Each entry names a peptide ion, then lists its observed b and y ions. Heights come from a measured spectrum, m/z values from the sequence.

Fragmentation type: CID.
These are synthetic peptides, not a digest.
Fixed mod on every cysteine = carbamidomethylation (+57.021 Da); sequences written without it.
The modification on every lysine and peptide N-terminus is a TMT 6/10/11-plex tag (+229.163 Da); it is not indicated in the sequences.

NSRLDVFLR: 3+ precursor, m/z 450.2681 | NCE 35
(1061.59, 1) b7|(762.45, 5) y6|(649.37, 9) y5|(587.84, 41) b8++|(534.34, 45) y4|(531.30, 39) b7++|(503.30, 2) y8++|(457.77, 4) b6++
(435.27, 16) y3|(431.25, 17) b2|(408.23, 100) b5++|(350.72, 2) b4++|(344.21, 4) b1|(294.18, 10) b3++|(288.20, 3) y2|(175.12, 10) y1

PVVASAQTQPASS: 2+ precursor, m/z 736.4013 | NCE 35
(1111.63, 100) b9|(1046.51, 2) y11|(983.57, 6) b8|(947.44, 3) y10|(882.52, 9) b7|(876.41, 4) y9|(789.37, 3) y8|(754.47, 5) b6
(718.34, 27) y7|(683.43, 26) b5|(596.40, 5) b4|(590.28, 6) y6|(525.36, 5) b3|(489.23, 4) y5|(426.29, 4) b2|(361.17, 55) y4

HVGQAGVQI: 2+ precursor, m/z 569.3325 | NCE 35
(878.50, 51) b7|(779.44, 6) b6|(771.44, 2) y8|(722.41, 11) b5|(672.37, 3) y7|(651.38, 9) b4|(523.32, 2) b3|(503.79, 100) b8++
(487.29, 4) y5|(466.30, 6) b2|(439.76, 24) b7++|(416.25, 1) y4|(390.22, 17) b6++|(367.23, 3) b1|(361.71, 4) b5++|(359.23, 1) y3
(326.19, 2) b4++|(260.16, 9) y2

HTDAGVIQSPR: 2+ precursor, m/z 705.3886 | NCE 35
(1235.66, 2) b10|(1138.61, 4) b9|(1051.57, 6) b8|(1043.55, 24) y10|(942.50, 11) y9|(923.51, 15) b7|(827.47, 100) y8|(810.43, 20) b6
(756.44, 5) y7|(711.36, 3) b5|(654.34, 6) b4|(618.33, 5) b10++|(600.35, 9) y5|(583.30, 97) b3|(569.81, 3) b9++|(526.29, 2) b8++
(487.26, 5) y4|(468.28, 4) b2|(414.24, 1) y8++|(405.72, 1) b6++|(367.23, 16) b1|(359.20, 3) y3|(356.18, 2) b5++|(272.17, 4) y2